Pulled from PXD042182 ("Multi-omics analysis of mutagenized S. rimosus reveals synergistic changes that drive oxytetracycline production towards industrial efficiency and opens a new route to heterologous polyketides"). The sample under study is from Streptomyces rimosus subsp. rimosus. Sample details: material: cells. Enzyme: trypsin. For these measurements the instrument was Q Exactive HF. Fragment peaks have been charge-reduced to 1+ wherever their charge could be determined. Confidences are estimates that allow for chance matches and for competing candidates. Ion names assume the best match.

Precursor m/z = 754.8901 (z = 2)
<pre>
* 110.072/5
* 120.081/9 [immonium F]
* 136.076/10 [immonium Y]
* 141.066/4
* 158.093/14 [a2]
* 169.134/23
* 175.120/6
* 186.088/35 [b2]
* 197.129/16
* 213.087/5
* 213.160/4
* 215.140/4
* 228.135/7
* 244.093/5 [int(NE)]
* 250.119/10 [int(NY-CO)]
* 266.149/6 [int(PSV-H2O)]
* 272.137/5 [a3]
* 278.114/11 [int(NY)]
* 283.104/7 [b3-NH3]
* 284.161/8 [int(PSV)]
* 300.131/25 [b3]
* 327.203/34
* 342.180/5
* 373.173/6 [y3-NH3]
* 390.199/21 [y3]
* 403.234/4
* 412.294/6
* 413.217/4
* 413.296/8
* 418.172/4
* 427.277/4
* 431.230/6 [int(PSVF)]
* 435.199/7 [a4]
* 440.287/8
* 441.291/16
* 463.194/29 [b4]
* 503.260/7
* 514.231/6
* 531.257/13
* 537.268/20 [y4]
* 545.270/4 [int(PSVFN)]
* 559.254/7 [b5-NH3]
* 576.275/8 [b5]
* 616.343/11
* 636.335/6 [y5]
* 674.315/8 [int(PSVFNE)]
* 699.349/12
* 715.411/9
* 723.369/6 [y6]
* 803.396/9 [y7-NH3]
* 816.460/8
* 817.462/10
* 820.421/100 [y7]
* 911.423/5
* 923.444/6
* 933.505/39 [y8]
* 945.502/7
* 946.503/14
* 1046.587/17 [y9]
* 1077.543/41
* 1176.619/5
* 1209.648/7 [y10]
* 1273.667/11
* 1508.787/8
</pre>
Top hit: NANYIIPSVFNEK - 99%
Mods: none
Precursor neutral mass: 1507.766 Da
Order not fixed by the main ion series: N1-A2, N11-K13